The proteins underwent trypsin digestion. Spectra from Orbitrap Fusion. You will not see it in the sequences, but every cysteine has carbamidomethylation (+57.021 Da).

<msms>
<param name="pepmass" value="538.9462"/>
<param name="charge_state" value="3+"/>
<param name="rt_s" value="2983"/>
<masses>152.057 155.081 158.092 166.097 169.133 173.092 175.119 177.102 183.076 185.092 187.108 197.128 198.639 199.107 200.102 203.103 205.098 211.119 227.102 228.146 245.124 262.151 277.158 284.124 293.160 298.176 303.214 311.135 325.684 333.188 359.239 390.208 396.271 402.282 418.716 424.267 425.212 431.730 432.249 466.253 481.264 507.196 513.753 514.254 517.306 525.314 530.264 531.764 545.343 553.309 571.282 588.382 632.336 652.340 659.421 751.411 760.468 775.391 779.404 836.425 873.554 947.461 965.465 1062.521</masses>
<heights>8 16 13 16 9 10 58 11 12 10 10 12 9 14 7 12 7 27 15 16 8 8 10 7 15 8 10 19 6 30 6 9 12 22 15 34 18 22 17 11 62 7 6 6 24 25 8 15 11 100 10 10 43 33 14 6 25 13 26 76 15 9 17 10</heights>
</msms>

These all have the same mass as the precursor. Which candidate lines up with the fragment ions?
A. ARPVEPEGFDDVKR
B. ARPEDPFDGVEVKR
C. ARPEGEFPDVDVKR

A, i.e. ARPVEPEGFDDVKR. The counts of b and y ions that match are 17 for A, 4 for B and 5 for C.

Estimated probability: 99%
Marked peaks: 158.092 -> y1-NH3, 169.133 -> internal PV-CO, 175.119 -> y1, 177.102 -> internal GF-CO, 197.128 -> internal PV, 199.107 -> internal EP-CO, 205.098 -> internal GF, 211.119 -> b2-NH3, 227.102 -> internal EP, 228.146 -> b2, 277.158 -> b5++, 284.124 -> internal PEG, 303.214 -> y2, 325.684 -> b6++, 390.208 -> b7++, 396.271 -> a4, 402.282 -> y3, 418.716 -> b8++, 424.267 -> b4, 517.306 -> y4, 525.314 -> a5, 531.764 -> y9++, 553.309 -> b5, 632.336 -> y5, 751.411 -> a7, 779.404 -> b7, 836.425 -> b8, 947.461 -> y8-H2O, 965.465 -> y8, 1062.521 -> y9